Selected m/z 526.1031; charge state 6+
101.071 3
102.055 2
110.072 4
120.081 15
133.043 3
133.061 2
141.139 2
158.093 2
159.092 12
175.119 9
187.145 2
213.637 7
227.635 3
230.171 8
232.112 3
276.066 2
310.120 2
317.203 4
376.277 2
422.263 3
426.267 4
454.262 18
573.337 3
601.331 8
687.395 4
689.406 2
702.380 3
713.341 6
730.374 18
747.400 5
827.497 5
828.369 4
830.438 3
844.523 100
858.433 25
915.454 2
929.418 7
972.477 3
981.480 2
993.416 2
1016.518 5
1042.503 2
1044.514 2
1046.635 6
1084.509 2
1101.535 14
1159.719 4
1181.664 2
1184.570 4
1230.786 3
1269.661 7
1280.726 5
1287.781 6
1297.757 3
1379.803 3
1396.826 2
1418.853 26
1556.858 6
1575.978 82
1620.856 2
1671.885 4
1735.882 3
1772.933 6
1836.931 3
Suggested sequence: (+229.16)-SHFEQWGTLTDC(+57.02)VVM(+15.99)RDPNTK(+229.16)R
Confidence in the match: 99%
Modified residues: a TMT 6/10/11-plex tag on the N-terminus, carbamidomethylation on C12, oxidation on M15 and a TMT 6/10/11-plex tag on K21
Chemical formula: C130[13C]8H217N37[15N]2O41S2
Precursor error: +0.1 ppm
Intensity explained: 60%
Bonds covered: 12 of 21
Neutral mass: 3150.575 Da
Order not fixed by the main ion series: T8-L9, C12-D17, P18-K21
Fragment ions:
175.119,y1
844.523,y5
1620.856,y11
1735.882,y12
1836.931,y13
317.203,b1
454.262,b2
227.635,b2++
601.331,b3
730.374,b4
858.433,b5
1044.514,b6
1101.535,b7
158.093,y1-NH3
827.497,y5-NH3
1297.757,y9-CH4SO
1396.826,y10-CH4SO
1556.858,y11-CH4SO
1671.885,y12-CH4SO
1772.933,y13-CH4SO
1084.509,b7-NH3
1184.570,b8-H2O
426.267,a2
573.337,a3
702.380,a4
830.438,a5
1016.518,a6
276.066,int(DC(+57.02))
101.071,imm(Q)
102.055,imm(E)
110.072,imm(H)
120.081,imm(F)
133.043,imm(C(cam))
159.092,imm(W)
230.171,whole tag

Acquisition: Source organism: Homo sapiens. The sample: strain: iPSC line with NKX2-1 GFP and SFTPC tdTomato reporters; material: iPSC-derived alveolar epithelial type 2 cells; genotype: doxycycline-inducible KRAS G12D in AAVS1; extract: whole proteome; tmt mix: doxycycline vs vehicle. Proteolytic enzyme: trypsin. These spectra were measured on Q Exactive HF-X. Multiply charged fragments may be listed at their singly charged m/z, since the data were charge-deconvoluted.